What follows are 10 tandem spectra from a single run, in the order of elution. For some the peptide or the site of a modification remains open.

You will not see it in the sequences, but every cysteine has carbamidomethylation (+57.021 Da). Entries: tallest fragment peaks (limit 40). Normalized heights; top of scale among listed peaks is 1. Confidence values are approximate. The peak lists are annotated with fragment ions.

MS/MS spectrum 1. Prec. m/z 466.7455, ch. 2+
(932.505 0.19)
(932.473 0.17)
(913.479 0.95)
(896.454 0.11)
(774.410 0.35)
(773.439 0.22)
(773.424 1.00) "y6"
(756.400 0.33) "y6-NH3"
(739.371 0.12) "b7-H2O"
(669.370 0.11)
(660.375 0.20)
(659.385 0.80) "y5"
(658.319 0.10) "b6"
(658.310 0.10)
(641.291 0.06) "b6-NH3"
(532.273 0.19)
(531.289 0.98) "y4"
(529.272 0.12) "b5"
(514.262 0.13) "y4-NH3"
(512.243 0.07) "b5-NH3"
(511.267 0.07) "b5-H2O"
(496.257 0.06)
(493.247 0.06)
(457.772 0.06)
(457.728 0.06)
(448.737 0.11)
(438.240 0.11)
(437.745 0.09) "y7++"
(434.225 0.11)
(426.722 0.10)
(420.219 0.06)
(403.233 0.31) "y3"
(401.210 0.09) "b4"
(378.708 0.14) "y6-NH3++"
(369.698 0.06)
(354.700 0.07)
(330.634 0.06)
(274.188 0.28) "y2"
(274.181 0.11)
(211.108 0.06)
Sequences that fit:
- GTNKQEVR selected as M+1 (55%)
- GTN[+0.9840]KQEVR (25%)
- GTNKQ[+0.9840]EVR (10%)

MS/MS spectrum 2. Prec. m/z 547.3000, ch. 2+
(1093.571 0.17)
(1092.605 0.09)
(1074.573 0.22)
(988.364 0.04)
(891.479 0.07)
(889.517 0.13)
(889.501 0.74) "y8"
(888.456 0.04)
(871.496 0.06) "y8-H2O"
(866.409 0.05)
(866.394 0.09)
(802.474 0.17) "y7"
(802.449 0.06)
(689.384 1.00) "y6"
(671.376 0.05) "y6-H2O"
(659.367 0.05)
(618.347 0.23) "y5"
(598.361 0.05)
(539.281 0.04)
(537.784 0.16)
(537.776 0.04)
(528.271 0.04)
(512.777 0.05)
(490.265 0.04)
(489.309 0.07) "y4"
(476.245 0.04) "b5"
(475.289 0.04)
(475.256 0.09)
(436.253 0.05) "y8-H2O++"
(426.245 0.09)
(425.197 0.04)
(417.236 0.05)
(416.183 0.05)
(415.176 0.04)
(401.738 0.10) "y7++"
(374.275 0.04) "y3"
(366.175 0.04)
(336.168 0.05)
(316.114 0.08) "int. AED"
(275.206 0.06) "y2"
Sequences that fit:
- GFSLAEDVKK (99%)
Mods: none
Order taken from the database: G1-F2

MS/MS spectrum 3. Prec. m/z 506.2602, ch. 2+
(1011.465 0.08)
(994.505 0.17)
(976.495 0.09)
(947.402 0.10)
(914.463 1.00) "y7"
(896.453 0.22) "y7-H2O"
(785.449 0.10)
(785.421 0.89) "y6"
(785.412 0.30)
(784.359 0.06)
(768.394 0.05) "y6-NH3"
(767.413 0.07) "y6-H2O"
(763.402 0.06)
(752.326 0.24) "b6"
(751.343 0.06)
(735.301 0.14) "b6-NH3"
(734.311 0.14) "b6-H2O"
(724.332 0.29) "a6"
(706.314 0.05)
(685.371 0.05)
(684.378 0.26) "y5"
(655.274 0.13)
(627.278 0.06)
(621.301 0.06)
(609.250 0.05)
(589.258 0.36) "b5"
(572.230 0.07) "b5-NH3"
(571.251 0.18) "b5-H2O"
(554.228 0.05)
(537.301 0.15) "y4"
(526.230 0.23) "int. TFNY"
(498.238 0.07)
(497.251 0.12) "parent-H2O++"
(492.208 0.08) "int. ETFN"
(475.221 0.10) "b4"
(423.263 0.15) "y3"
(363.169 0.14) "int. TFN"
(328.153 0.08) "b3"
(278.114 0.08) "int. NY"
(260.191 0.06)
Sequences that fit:
- PETFNYIK (99%)
Mods: none
Order taken from the database: I7-K8

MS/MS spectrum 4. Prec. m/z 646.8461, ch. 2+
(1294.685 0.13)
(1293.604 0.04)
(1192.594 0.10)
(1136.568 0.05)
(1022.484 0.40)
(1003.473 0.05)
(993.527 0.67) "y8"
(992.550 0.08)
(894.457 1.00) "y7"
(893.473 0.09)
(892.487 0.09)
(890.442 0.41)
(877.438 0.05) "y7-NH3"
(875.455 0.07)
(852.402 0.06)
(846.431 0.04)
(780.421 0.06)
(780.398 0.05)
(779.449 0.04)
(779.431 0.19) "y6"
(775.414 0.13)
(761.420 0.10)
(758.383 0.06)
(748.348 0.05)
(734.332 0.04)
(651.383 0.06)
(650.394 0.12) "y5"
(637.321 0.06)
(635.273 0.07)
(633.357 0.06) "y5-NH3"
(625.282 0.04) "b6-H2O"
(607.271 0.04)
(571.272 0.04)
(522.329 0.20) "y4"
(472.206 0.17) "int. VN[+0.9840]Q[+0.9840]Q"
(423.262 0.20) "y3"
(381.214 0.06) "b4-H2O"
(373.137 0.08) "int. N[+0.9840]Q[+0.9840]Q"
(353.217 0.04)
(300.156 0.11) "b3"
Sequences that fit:
- EGIVN[+0.9840]Q[+0.9840]QVYLK (90%)
- EGIVN[+0.9840]QQ[+0.9840]VYLK (5%)
Mods: deamidation on N5 and deamidation on Q6
Order taken from the database: E1-I3, Y9-K11

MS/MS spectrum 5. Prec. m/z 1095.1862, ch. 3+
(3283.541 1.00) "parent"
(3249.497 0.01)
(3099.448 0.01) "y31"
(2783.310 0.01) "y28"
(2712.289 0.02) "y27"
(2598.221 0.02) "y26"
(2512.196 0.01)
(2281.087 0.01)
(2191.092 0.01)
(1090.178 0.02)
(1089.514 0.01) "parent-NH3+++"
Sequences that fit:
- IADSNANSSAAN[+0.9840]SSAFIDASSNPAFNLSPEKGK (15%)
- IADSNANSSAANSSAFIDASSNPAFN[+0.9840]LSPEKGK (15%)
- IADSNAN[+0.9840]SSAANSSAFIDASSNPAFNLSPEKGK (10%)
- IADSNANSSAANSSAFIDASSN[+0.9840]PAFNLSPEKGK (10%)

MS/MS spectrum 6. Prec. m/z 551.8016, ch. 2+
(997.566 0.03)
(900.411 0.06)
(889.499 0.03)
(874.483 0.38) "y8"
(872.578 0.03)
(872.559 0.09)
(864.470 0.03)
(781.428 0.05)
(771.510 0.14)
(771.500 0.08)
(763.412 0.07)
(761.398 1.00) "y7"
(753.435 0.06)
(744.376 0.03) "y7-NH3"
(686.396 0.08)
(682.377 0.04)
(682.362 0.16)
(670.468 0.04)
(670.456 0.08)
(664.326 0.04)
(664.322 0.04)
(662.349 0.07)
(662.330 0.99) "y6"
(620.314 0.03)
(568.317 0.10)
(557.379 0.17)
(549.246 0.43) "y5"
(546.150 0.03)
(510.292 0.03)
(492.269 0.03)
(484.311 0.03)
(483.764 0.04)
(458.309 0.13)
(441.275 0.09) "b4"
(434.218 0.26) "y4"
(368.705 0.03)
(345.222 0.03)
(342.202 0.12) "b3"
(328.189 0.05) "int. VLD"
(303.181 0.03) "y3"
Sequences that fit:
- N[+0.9840]IIVLDMAGR (95%)
Mods: deamidation on N1
Order taken from the database: N1-I2, A8-R10

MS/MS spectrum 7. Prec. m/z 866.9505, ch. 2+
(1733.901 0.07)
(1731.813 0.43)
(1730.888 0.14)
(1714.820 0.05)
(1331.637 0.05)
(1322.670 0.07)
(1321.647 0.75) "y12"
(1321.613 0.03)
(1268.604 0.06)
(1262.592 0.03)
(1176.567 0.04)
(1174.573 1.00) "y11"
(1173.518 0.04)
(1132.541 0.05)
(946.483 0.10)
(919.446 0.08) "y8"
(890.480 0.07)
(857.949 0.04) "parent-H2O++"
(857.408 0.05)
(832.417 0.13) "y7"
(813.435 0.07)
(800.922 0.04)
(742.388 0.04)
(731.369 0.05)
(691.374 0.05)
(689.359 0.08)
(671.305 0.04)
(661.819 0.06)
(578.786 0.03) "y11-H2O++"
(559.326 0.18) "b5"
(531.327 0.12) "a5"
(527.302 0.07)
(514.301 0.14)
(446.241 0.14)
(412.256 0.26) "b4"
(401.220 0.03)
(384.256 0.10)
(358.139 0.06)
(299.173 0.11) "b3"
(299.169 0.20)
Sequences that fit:
- ANLIFPTGSPSWSN[+0.9840]IK (75%)

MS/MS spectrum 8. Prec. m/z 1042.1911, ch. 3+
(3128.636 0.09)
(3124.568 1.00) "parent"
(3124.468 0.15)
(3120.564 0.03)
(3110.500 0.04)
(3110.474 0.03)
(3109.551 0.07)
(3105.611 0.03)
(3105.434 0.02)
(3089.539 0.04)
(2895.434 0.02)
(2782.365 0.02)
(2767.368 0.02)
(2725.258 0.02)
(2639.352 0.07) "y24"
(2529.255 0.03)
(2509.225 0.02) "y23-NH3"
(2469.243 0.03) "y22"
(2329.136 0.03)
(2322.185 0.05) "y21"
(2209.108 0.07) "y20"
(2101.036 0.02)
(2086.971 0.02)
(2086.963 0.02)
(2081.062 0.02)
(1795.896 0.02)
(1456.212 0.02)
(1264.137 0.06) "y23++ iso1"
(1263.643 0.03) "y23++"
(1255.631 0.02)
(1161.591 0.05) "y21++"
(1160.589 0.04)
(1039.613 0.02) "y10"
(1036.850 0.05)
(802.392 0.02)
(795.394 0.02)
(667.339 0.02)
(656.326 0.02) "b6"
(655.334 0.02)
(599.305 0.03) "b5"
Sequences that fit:
- QIN[+0.9840]ELGFINENFVHSNNNPSGILNIPTK (35%)
- Q[+0.9840]INELGFINENFVHSNNNPSGILNIPTK (25%)

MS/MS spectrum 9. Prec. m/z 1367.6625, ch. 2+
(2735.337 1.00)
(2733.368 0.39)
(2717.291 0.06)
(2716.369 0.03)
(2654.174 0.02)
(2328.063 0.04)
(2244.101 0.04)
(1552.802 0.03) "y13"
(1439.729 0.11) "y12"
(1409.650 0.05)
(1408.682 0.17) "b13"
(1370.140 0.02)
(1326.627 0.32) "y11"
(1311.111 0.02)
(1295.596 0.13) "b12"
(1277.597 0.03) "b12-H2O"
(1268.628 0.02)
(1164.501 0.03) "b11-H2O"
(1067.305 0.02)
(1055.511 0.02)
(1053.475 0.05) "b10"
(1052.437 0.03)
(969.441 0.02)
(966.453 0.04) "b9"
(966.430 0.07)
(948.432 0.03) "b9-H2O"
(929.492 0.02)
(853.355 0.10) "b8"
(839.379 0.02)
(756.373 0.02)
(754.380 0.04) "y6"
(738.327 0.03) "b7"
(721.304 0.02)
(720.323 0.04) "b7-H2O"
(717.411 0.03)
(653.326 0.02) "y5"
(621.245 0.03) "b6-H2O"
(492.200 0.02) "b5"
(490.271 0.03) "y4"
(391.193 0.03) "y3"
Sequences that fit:
- SSTTDFVDISEIIPN[+0.9840]NFVTYVTDR (50%)
- SSTTDFVDISEIIPNN[+0.9840]FVTYVTDR (45%)

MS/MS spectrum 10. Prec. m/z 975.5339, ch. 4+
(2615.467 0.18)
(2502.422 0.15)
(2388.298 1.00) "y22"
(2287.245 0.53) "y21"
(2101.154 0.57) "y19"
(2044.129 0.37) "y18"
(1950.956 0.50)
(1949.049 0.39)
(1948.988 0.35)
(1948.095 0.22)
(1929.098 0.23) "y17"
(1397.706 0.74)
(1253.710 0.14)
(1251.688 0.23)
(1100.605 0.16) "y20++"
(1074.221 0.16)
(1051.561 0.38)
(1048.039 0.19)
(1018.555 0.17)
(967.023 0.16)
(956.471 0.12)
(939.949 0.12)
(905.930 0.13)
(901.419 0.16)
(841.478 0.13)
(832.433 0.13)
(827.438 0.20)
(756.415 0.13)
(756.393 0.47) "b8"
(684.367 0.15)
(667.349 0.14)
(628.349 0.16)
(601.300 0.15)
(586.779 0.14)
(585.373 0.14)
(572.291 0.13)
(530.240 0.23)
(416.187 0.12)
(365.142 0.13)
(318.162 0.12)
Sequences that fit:
- NAATQ[+0.9840]LGVSEAELLLTSVGDGVTILKPEFQNILTEVK (40%)
- NAATQLGVSEAELLLTSVGDGVTILKPEFQNILTEVK selected as M+1 (5%)

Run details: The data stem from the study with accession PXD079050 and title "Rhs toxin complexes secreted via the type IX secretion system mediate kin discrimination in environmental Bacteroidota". The origin of the sample is Chryseobacterium nematophagum. Experimental condition: material: culture supernatant (secreted proteins); genotype: wild type; time: overnight culture; extract: TCA precipitation. Proteins were proteolysed with trypsin. Spectra were acquired on timsTOF HT.